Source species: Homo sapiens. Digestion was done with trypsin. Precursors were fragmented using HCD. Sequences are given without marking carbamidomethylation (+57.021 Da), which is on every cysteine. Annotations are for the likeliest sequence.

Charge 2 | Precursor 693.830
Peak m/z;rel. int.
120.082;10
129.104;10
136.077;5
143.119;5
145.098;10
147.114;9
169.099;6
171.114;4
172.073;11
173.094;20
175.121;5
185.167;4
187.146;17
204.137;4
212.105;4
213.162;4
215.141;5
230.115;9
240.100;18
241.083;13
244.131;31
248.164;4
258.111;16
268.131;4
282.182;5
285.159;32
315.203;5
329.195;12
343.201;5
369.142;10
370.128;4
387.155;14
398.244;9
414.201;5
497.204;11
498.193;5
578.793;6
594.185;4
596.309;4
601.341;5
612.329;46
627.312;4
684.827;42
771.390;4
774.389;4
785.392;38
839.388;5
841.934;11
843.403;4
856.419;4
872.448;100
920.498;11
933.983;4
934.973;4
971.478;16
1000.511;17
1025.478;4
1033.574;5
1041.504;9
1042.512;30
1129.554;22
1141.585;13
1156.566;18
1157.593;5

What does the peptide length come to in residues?
A total of 11 residues.

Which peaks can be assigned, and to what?
| m/z | ion |
|---|---|
| 136.08 | Imm-Y |
| 175.12 | y1 |
| 230.12 | a2 |
| 240.10 | b2-H2O |
| 241.08 | b2-NH3 |
| 258.11 | b2 |
| 329.20 | y3 |
| 369.14 | b3-H2O |
| 370.13 | b3-NH3 |
| 387.16 | b3 |
| 497.20 | b4-H2O |
| 498.19 | b4-NH3 |
| 612.33 | y5 |
| 684.83 | precursor-H2O^2 |
| 872.45 | y7 |
| 1000.51 | y8 |
| 1129.55 | y9 |

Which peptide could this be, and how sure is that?
QEEQPYPWGPR, probability 99%

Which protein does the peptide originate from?
Zinc finger protein 282 (ZNF282, Q9UDV7), residues 370 to 380.

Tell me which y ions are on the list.
y1, y3, y5, y7, y8 and y9.

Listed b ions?
b2 and b3.